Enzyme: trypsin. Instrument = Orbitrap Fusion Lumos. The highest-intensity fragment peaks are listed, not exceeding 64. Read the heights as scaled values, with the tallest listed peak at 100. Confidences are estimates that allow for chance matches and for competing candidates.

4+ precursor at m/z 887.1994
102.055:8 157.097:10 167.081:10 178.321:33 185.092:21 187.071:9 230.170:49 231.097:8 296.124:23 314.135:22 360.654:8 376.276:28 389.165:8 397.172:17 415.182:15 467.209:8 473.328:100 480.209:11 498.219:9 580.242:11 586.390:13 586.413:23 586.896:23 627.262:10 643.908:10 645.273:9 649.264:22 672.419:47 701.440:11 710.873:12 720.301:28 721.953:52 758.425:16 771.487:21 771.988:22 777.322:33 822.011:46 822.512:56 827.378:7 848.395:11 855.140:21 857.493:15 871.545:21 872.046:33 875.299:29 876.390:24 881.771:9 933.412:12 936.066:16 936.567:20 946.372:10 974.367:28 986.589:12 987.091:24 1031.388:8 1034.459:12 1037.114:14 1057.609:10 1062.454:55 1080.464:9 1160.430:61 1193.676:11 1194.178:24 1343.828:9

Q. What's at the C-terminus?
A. That is lysine (K).

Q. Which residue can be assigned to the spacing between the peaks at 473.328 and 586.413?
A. The residue mass of leucine or isoleucine (L/I) is 113.084, which matches the gap of 113.085.

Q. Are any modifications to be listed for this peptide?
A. Affirmative: a TMT 6/10/11-plex tag on the N-terminus, methylthio (MMTS) blocking on C1, phosphorylation on S4, a TMT 6/10/11-plex tag on K22 and a TMT 6/10/11-plex tag on K27.

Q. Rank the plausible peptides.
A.
1) (tmt)-C(mmts)SNS(ph)AGVGEPSETTEVTVVGDK(tmt)LDIPK(tmt) (prob. 0.95)

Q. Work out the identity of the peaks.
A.
- 102.055: immonium E
- 157.097: int. GV
- 167.081: int. PS-H2O
- 185.092: int. PS
- 187.071: int. GE
- 230.170: whole tag
- 231.097: int. ET
- 296.124: int. EPS-H2O
- 314.135: int. EPS
- 376.276: y(1)
- 415.182: int. PSET
- 473.328: y(2)
- 580.242: b(3)
- 586.390: y(6)++
- 586.413: y(3)
- 643.908: y(7)++
- 645.273: int. PSETTE
- 649.264: b(4)-H3PO4
- 672.419: y(8)++
- 701.440: y(4)
- 720.301: b(5)-H3PO4
- 721.953: y(9)++
- 771.487: y(10)++
- 771.988: y(10)++ 13C
- 777.322: b(6)-H3PO4
- 822.011: y(11)++
- 822.512: y(11)++ 13C
- 871.545: y(12)++
- 872.046: y(12)++ 13C
- 875.299: b(6)
- 876.390: b(7)-H3PO4
- 933.412: b(8)-H3PO4
- 936.066: y(13)++
- 936.567: y(13)++ 13C
- 946.372: a(7)
- 974.367: b(7)
- 986.589: y(14)++
- 987.091: y(14)++ 13C
- 1031.388: b(8)
- 1037.114: y(15)++
- 1062.454: b(9)-H3PO4
- 1160.430: b(9)
- 1193.676: y(18)++
- 1194.178: y(18)++ 13C
- 1343.828: y(8)